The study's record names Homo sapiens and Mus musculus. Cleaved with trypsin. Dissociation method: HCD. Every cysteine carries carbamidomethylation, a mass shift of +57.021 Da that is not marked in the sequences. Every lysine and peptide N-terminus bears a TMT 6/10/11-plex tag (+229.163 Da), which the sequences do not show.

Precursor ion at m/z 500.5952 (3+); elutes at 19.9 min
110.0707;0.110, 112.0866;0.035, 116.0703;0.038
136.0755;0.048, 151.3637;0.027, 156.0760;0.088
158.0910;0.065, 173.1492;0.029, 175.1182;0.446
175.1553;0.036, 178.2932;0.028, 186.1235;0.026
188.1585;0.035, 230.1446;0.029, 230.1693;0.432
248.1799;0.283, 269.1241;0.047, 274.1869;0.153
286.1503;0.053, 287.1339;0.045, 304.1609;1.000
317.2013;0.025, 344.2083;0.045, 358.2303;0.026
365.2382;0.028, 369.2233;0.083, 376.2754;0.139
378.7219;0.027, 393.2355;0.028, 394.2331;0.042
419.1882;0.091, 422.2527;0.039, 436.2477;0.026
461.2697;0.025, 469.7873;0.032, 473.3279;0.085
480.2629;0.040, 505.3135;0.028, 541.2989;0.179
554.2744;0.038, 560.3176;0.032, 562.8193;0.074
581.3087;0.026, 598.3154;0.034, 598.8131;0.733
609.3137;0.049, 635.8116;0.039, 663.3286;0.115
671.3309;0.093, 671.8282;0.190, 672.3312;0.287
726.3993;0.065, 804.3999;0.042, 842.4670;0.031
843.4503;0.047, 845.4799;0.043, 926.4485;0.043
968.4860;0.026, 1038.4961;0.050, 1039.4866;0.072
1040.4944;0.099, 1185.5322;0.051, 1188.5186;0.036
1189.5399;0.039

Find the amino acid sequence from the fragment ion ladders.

Neutral mass 1498.764 Da (precursor m/z 500.5952, 3+).

y ladder (C-terminus first), start = water + proton (19.018):
y1 175.1182: +156.1004 = R
y2 304.1609: +129.0427 = E
y3 419.1882: +115.0273 = D
Last y ion to whole peptide (MH+): 1080.58 = an open gap

b series, read from the N-terminus, beginning at a proton (1.007):
b1 393.2355: +392.2282 = Y with the terminal +229.16
b2 480.2629: +87.0274 = S
b3 609.3137: +129.0508 = E

Given the precursor mass, the b ion at 609.3137 and the y ion at 419.1882 break bonds that are 472.28 apart: a gap consistent with D + K(+229.16)

What the steps support is YSE<gap 472.28>DER; they leave the rest open.

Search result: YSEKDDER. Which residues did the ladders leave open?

472.28 Da is K[TMT6plex]D, whose residues add up to 472.285.
The peptide's calculated mass is 1498.767 Da.

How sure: 0.98
Fragment annotation:
y2	304.1609
b6++	598.8131
y1	175.1182
whole tag	230.1693
b5++	541.2989
b7++	663.3286
y3	419.1882
y1-NH3	158.0910
y2-H2O	286.1503
b3	609.3137
immonium Y	136.0755
y2-NH3	287.1339
b2	480.2629
y7++	554.2744
immonium R-NH3	112.0866
a1	365.2382
b1	393.2355
a3	581.3087